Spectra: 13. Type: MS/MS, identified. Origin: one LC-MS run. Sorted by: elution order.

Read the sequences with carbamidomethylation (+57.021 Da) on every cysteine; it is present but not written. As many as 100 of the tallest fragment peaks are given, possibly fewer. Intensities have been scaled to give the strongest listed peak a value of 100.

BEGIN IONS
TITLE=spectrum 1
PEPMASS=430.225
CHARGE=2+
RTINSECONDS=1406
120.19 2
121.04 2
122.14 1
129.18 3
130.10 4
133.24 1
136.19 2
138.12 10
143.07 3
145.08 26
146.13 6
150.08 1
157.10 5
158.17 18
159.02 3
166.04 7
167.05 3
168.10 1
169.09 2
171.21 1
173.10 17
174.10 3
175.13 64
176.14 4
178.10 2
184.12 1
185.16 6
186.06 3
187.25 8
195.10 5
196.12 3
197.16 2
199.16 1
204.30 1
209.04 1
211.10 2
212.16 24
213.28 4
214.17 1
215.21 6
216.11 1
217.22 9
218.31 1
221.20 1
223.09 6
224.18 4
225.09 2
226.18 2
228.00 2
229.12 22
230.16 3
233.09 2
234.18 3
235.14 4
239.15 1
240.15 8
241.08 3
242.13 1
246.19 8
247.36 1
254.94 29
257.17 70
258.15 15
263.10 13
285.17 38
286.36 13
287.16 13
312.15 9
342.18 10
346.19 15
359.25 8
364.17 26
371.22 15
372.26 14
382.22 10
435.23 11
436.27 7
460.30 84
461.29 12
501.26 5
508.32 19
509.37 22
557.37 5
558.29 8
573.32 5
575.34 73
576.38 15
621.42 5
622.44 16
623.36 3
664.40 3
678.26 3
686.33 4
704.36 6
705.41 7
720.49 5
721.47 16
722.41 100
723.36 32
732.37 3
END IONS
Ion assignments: 175.13 y1+, 246.19 y2+, 359.25 y3+, 460.30 y4+, 575.34 y5+, 722.41 y6+, 285.17 b2+, 501.26 b4+, 157.10 y1-H2O+, 229.12 y2-NH3+, 557.37 y5-H2O+, 558.29 y5-NH3+, 704.36 y6-H2O+, 705.41 y6-NH3+, 382.22 b3-H2O+, 257.17 a2+, 120.19 immonium F, 461.29 y4+ isotope, 576.38 y5+ isotope, 723.36 y6+ isotope
Possible sequences: {"HFDTIAR": "99%"}
Mods: none | Theoretical neutral mass: 858.4348 Da

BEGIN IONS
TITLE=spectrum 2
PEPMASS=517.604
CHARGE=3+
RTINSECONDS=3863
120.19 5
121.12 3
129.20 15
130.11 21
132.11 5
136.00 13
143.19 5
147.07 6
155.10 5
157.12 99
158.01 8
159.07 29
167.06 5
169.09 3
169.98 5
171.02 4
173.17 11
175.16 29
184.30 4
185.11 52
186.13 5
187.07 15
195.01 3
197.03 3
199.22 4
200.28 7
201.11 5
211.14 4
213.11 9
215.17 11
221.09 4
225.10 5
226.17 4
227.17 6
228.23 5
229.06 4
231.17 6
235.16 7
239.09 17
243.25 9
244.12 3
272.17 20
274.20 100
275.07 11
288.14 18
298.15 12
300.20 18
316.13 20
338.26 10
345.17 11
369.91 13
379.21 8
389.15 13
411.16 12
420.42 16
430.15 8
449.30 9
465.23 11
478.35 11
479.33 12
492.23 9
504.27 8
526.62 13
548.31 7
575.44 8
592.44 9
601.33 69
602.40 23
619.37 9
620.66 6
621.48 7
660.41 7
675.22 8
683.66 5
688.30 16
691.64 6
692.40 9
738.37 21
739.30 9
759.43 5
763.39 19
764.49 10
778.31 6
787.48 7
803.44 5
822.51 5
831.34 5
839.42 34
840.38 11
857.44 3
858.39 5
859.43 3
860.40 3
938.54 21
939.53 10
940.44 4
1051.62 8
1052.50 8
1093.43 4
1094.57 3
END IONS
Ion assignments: 175.16 y1+, 274.20 y2+, 389.15 y3+, 504.27 y4+, 601.33 y5+, 738.37 y6+, 369.91 y6++, 839.42 y7+, 420.42 y7++, 938.54 y8+, 1051.62 y9+, 526.62 y9++, 619.37 y10++, 185.11 b2+, 157.12 a2+ or y1-H2O+, 159.07 immonium W, 602.40 y5+ isotope, 739.30 y6+ isotope, 840.38 y7+ isotope, 939.53 y8+ isotope
Possible sequences: {"ALEWLVTHPDDVR": "99%"}
Mods: none | Theoretical neutral mass: 1549.7889 Da

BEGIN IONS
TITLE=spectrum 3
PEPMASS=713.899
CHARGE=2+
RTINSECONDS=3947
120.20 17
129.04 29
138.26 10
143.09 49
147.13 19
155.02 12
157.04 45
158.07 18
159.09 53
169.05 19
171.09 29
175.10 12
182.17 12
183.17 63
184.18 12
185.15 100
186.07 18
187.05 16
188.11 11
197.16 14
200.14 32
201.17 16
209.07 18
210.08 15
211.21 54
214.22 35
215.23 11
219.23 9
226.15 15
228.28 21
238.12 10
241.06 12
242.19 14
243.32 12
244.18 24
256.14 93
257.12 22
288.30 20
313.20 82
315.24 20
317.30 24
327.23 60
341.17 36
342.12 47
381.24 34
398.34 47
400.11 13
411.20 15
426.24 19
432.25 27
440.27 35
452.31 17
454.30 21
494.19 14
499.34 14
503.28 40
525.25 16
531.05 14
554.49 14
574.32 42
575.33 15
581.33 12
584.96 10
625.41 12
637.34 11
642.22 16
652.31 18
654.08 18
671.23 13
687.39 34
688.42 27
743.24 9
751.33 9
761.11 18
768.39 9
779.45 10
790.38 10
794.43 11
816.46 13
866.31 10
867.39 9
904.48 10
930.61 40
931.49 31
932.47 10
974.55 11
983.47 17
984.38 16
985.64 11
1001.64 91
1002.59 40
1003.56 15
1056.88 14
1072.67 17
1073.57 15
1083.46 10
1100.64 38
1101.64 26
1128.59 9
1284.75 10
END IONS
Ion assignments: 147.13 y1+, 317.30 y3+, 432.25 y4+, 503.28 y5+, 574.32 y6+, 687.39 y7+, 816.46 y8+, 930.61 y9+, 1001.64 y10+, 1100.64 y11+, 185.15 b2+, 256.14 b3+, 327.23 b4+, 426.24 b5+, 242.19 y2-H2O+, 238.12 b3-H2O+, 157.04 a2+, 228.28 a3+, 398.34 a5+, 575.33 y6+ isotope, 1002.59 y10+ isotope, 1101.64 y11+ isotope
Possible sequences: {"LAAAVANELAADGLK": "99%"}
Mods: none | Theoretical neutral mass: 1425.7827 Da

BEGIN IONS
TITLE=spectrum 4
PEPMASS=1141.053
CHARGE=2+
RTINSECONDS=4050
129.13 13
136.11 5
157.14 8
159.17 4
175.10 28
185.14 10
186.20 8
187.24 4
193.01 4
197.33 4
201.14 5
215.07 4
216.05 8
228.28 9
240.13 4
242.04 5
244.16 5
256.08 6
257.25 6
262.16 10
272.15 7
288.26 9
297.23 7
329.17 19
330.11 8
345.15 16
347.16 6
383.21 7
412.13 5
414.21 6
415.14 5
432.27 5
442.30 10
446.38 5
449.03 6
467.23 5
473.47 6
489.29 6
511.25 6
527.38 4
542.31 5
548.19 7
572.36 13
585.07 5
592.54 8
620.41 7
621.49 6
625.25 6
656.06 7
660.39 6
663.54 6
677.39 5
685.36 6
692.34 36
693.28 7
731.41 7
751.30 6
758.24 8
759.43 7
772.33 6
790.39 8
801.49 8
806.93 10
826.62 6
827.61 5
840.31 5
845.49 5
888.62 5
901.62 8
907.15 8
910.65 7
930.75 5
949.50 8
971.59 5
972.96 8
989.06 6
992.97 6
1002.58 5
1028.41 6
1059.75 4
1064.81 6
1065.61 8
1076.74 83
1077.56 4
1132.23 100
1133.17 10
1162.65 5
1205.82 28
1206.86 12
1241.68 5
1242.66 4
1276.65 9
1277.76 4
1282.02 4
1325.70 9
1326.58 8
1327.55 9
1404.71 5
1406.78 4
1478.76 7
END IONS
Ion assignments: 175.10 y1+, 345.15 y3+, 692.34 y6+, 949.50 y9+, 1276.65 y12+, 1076.74 y21++, 157.14 y1-H2O+, 790.39 y7-NH3+, 677.39 b7-H2O+, 1132.23 prec-H2O++, 159.17 immonium W, 693.28 y6+ isotope, 1277.76 y12+ isotope
Possible sequences: {"EPAGPWGPGRPTEAADAFEAVR": "90%"}
Mods: none | Theoretical neutral mass: 2280.0923 Da

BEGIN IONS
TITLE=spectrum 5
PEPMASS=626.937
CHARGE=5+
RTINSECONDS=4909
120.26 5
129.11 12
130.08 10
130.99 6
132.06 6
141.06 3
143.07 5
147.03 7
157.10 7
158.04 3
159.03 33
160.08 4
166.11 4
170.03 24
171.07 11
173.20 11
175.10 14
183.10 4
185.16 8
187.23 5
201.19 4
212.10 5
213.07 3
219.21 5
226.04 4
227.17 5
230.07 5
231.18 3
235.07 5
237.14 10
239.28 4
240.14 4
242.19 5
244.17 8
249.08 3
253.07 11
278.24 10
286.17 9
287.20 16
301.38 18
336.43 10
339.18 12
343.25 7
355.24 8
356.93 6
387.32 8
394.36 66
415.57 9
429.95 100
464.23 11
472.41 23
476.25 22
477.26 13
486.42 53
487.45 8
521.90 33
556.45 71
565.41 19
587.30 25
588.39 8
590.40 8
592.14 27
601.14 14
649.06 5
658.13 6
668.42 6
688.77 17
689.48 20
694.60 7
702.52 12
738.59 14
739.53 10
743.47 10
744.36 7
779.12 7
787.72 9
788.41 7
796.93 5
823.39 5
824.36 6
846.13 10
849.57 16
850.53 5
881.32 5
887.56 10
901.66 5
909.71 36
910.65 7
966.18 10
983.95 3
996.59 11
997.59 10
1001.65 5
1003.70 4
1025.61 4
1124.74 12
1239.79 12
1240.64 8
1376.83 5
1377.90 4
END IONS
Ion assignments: 175.10 y1+, 387.32 y3+, 486.42 y4+, 587.30 y5+, 702.52 y6+, 849.57 y7+, 996.59 y8+, 1124.74 y9+, 1239.79 y10+, 1376.83 y11+, 738.59 y12++, 823.39 y14++, 909.71 y16++, 966.18 y17++, 1001.65 y18++, 464.23 b4+, 301.38 b5++, 394.36 b7++, 429.95 b8++, 521.90 b10++, 565.41 b11++, 743.47 b15++, 157.10 y1-H2O+, 239.28 b2-NH3+, 1025.61 b10-NH3+, 556.45 b11-H2O++, 487.45 y4+ isotope, 588.39 y5+ isotope, 850.53 y7+ isotope, 1240.64 y10+ isotope, 1377.90 y11+ isotope
Possible sequences: {"RVHAHADAIASALGDAVVHDKFFDTVLVR": "99%"}
Mods: none | Theoretical neutral mass: 3129.6472 Da

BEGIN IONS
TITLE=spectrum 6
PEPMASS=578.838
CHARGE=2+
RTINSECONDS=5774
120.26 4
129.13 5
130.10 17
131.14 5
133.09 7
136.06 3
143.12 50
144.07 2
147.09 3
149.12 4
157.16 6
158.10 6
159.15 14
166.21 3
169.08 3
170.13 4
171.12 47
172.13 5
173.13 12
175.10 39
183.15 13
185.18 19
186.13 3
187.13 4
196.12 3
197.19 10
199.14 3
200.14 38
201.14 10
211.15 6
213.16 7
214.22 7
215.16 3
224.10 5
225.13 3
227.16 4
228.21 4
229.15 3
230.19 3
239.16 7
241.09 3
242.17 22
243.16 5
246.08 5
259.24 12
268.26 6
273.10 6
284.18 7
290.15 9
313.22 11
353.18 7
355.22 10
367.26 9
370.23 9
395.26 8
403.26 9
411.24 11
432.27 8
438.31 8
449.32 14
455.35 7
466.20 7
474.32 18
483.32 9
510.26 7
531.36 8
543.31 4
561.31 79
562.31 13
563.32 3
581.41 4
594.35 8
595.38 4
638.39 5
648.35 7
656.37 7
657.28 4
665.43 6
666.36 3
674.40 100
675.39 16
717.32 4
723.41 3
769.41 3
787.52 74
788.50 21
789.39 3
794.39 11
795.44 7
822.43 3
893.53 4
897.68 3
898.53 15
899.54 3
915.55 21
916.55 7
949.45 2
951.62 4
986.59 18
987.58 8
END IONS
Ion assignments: 175.10 y1+, 290.15 y2+, 403.26 y3+, 474.32 y4+, 561.31 y5+, 674.40 y6+, 787.52 y7+, 915.55 y8+, 986.59 y9+, 171.12 b2+, 242.17 b3+, 370.23 b4+, 483.32 b5+, 157.16 y1-H2O+, 158.10 y1-NH3+, 273.10 y2-NH3+, 543.31 y5-H2O+, 656.37 y6-H2O+, 898.53 y8-NH3+, 449.32 y8-H2O++, 224.10 b3-H2O+, 353.18 b4-NH3+, 466.20 b5-NH3+, 665.43 b7-H2O+, 143.12 a2+, 455.35 a5+, 562.31 y5+ isotope, 675.39 y6+ isotope, 788.50 y7+ isotope, 899.54 y8-NH3+ isotope, 916.55 y8+ isotope, 987.58 y9+ isotope
Possible sequences: {"GLAQLLSAIDR": "99%"}
Mods: none | Theoretical neutral mass: 1155.6612 Da

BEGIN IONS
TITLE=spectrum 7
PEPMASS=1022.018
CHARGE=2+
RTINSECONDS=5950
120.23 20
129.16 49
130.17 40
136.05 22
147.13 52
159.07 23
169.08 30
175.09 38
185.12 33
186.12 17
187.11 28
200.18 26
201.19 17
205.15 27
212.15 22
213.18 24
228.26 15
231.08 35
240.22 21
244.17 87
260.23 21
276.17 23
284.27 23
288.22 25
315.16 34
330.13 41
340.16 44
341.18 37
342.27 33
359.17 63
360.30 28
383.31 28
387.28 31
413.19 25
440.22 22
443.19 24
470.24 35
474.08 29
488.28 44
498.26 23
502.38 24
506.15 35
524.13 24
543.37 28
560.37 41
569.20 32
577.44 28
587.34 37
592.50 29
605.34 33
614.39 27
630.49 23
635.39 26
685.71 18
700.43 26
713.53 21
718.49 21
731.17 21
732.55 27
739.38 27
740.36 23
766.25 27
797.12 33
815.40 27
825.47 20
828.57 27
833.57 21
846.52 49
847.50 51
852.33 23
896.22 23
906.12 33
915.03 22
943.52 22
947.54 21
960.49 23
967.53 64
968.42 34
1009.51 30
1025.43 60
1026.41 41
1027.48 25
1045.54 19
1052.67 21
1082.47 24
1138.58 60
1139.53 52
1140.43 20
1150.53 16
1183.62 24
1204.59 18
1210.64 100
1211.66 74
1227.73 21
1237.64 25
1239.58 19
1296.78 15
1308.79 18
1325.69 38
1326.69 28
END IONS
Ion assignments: 147.13 y1+, 244.17 y2+, 359.17 y3+, 543.37 y5+, 614.39 y6+, 713.53 y7+, 828.57 y8+, 943.52 y9+, 1210.64 y12+, 1325.69 y13+, 205.15 b2+, 276.17 b3+, 506.15 b5+, 605.34 b6+, 718.49 b7+, 129.16 y1-H2O+, 187.11 b2-H2O+, 488.28 b5-H2O+, 587.34 b6-H2O+, 700.43 b7-H2O+, 815.40 b8-H2O+, 1082.47 b11-H2O+, 1211.66 y12+ isotope, 1326.69 y13+ isotope
Possible sequences: {"FGATEVLDPAVDDVAALDPK": "99%"}
Mods: none | Theoretical neutral mass: 2042.0208 Da

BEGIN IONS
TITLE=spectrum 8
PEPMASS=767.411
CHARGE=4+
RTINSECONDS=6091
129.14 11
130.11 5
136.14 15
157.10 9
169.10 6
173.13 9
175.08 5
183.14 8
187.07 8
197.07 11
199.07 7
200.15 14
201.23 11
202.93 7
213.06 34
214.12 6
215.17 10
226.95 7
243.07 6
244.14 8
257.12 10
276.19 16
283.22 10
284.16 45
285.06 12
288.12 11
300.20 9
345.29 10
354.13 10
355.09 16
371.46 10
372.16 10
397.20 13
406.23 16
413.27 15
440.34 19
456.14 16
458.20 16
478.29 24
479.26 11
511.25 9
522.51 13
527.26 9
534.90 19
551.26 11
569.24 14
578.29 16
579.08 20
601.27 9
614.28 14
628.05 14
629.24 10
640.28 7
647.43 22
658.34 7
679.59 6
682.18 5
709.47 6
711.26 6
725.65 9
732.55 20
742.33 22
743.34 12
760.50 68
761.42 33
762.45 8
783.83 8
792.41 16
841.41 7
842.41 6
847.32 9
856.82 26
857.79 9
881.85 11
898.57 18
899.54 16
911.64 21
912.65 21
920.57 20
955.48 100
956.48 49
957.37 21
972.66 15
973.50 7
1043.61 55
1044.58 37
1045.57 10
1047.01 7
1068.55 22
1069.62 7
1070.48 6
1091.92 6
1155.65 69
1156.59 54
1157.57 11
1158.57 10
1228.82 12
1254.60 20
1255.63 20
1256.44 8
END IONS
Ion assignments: 175.08 y1+, 276.19 y2+, 413.27 y3+, 527.26 y4+, 614.28 y5+, 742.33 y6+, 841.41 y7+, 955.48 y9+, 1068.55 y10+, 534.90 y10++, 1155.65 y11+, 578.29 y11++, 1254.60 y12+, 628.05 y12++, 792.41 y15++, 920.57 y18++, 647.43 b5+, 760.50 b6+, 972.66 b8+, 1043.61 b9+, 522.51 b9++, 579.08 b10++, 157.10 y1-H2O+, 136.14 immonium Y, 743.34 y6+ isotope, 761.42 b6+ isotope, 956.48 y9+ isotope, 973.50 b8+ isotope, 1044.58 b9+ isotope, 1069.62 y10+ isotope
Possible sequences: {"KLEYLIPDALAQGADTLVSIGGVQSNHTR": "99%"}
Mods: none | Theoretical neutral mass: 3065.6146 Da

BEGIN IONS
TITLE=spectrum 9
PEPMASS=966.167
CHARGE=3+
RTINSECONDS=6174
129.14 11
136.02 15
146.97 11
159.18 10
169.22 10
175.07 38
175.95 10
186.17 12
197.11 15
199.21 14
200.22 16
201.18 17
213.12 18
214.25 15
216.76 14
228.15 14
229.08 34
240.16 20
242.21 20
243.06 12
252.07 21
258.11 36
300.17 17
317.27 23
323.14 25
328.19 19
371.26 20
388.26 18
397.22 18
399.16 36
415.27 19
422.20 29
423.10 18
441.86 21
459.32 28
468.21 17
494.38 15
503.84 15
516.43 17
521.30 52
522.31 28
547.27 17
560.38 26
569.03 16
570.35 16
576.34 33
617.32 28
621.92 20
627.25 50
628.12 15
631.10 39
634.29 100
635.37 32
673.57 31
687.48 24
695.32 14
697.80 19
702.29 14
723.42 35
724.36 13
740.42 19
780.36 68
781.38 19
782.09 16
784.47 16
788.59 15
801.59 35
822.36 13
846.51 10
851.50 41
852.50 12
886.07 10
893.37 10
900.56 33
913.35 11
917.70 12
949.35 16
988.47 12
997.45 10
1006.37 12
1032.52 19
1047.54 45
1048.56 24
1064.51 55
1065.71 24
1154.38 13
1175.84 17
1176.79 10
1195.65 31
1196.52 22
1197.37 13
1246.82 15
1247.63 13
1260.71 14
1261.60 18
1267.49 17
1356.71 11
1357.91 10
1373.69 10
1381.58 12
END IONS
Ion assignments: 146.97 y1+, 317.27 y3+, 388.26 y4+, 459.32 y5+, 560.38 y6+, 673.57 y7+, 801.59 y8+, 900.56 y9+, 1047.54 y10+, 1175.84 y11+, 1246.82 y12+, 494.38 b5+, 697.80 b14++, 129.14 y1-H2O+, 242.21 y2-H2O+, 300.17 y3-NH3+, 371.26 y4-NH3+, 784.47 y8-NH3+, 634.29 b7-H2O+, 893.37 b10-H2O+, 136.02 immonium Y, 635.37 b7-H2O+ isotope, 1176.79 y11+ isotope, 1247.63 y12+ isotope
Possible sequences: {"AAMGYTGSATIEQLQQAQFVQITAAGLK": "90%"}
Mods: none | Theoretical neutral mass: 2895.4800 Da

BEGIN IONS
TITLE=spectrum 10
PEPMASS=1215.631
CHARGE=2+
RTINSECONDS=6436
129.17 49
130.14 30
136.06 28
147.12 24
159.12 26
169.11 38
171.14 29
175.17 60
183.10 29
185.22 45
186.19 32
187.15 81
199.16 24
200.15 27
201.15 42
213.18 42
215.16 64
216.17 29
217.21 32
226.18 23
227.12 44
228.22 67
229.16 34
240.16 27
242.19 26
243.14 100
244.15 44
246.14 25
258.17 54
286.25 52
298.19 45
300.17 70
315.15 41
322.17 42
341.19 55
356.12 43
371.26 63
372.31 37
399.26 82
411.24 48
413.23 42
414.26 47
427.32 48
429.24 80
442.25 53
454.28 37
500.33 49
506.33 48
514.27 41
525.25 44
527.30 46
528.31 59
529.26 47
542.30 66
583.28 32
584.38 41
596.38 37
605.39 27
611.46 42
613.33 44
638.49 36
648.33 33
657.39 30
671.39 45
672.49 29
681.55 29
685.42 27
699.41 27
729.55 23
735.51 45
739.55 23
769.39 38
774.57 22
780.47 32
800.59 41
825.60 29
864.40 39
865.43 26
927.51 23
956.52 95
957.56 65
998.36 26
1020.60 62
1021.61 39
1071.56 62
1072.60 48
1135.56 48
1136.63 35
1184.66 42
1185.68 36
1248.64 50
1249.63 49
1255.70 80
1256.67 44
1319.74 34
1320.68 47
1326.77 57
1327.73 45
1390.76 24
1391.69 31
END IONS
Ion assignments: 175.17 y1+, 322.17 y2+, 506.33 y4+, 648.33 y6+, 735.51 y7+, 864.40 y8+, 1020.60 y10+, 1135.56 y11+, 1248.64 y12+, 1319.74 y13+, 1390.76 y14+, 243.14 b2+, 356.12 b3+, 413.23 b4+, 542.30 b5+, 769.39 b7+, 927.51 b9+, 215.16 a2+, 865.43 y8+ isotope, 1021.61 y10+ isotope, 1136.63 y11+ isotope, 1249.63 y12+ isotope
Possible sequences: {"IELGEVQSALAALDGVESAAAIM[+15.9949]R": "99%"}
Mods: oxidation on M23 | Theoretical neutral mass: 2429.2472 Da

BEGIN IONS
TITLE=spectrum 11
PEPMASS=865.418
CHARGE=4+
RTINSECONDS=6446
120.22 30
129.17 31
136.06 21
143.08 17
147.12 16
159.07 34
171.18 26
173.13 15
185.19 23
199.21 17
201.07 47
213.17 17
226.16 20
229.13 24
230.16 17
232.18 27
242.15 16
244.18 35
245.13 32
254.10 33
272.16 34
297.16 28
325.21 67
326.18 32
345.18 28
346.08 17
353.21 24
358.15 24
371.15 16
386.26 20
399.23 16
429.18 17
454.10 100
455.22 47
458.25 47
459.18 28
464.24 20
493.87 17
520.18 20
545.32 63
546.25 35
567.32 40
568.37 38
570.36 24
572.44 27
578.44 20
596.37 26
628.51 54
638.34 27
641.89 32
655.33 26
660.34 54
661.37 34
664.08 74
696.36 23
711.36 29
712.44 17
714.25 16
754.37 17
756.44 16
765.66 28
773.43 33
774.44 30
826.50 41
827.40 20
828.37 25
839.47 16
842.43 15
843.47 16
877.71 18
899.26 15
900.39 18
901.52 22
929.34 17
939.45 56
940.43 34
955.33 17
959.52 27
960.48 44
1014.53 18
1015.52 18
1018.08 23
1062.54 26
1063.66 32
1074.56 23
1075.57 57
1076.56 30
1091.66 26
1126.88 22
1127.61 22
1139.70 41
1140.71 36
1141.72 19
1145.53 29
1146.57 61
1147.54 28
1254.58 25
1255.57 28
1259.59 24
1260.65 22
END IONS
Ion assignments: 147.12 y1+, 244.18 y2+, 345.18 y3+, 596.37 y6+, 711.36 y7+, 826.50 y8+, 939.45 y9+, 1139.70 y11+, 570.36 y11++, 1254.58 y12+, 765.66 y15++, 171.18 b2+, 1014.53 b9+, 1127.61 b10+, 1255.57 b11+, 628.51 b11++, 664.08 b12++, 129.17 y1-H2O+, 226.16 y2-H2O+, 578.44 y6-H2O+, 143.08 a2+, 120.22 immonium F, 712.44 y7+ isotope, 827.40 y8+ isotope, 940.43 y9+ isotope, 1140.71 y11+ isotope
Possible sequences: {"IGDQTNTHFLQAVLDEFGAFDTVLDDGGHTPK": "99%"}
Mods: none | Theoretical neutral mass: 3457.6426 Da

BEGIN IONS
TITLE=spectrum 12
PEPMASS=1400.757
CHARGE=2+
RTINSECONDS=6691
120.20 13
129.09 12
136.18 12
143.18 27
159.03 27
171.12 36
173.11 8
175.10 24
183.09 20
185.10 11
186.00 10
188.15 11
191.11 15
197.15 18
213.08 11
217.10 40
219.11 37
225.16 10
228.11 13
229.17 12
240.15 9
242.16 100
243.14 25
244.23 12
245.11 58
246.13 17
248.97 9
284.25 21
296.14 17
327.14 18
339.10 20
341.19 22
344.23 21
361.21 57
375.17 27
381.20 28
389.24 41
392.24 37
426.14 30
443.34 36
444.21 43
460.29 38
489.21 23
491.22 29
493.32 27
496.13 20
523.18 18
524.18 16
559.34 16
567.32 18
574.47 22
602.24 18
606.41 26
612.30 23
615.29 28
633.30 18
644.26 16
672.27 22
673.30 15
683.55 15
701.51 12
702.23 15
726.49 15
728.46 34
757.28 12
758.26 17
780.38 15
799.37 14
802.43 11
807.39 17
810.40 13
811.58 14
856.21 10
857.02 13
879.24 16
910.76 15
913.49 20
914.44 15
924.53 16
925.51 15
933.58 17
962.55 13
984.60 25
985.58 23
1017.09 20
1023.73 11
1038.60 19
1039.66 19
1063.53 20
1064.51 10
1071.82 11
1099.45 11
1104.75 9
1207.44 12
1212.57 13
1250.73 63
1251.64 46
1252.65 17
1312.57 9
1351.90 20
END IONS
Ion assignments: 444.21 y4+, 615.29 y6+, 728.46 y7+, 924.53 y9+, 1038.60 y10+, 1250.73 y12+, 171.12 b2+, 242.16 b3+, 389.24 b4+, 129.09 y1-H2O+, 567.32 b6-H2O+, 143.18 a2+, 361.21 a4+, 460.29 a5+, 120.20 immonium F, 1251.64 y12+ isotope
Possible sequences: {"GIAFVPFFPLGSAFVPDNPVLGNPTVK": "99%"}
Mods: none | Theoretical neutral mass: 2799.5000 Da

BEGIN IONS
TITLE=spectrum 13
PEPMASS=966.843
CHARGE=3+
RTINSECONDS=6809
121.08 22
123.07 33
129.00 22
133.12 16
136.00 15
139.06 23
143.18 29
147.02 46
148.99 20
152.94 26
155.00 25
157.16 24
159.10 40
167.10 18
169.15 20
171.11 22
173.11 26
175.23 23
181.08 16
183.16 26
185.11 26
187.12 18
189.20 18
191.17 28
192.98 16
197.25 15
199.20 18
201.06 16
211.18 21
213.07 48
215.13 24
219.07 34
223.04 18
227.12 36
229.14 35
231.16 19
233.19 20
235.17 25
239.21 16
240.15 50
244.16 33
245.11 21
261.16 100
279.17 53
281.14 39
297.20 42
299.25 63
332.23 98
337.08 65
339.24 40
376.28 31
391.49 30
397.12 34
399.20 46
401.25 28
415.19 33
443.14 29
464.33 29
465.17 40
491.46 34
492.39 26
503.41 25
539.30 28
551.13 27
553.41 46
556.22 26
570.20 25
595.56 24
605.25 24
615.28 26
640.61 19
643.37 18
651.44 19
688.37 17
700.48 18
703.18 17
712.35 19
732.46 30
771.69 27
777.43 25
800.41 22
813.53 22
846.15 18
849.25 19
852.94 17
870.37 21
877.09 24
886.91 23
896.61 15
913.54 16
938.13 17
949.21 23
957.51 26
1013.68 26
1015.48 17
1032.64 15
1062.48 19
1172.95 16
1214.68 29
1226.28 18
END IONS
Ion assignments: 175.23 y1+, 553.41 y5+, 700.48 y6+, 870.37 y8+, 261.16 b2+, 332.23 b3+, 1214.68 b12+, 157.16 y1-H2O+, 233.19 a2+, 159.10 immonium W
Possible sequences: {"FLAVPAAASWAEAATEVTEIAVFGAHLR": "90%"}
Mods: none | Theoretical neutral mass: 2897.5076 Da

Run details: Source organism: Mycolicibacterium smegmatis. Conditions of this sample: material: whole cells; medium: Middlebrook 7H9; time: mid-exponential phase (OD600 0.8); genotype: wild type. Peptides were produced with trypsin as the protease. Instrument = Orbitrap Fusion. Fragment tolerance: 0.5 m/z.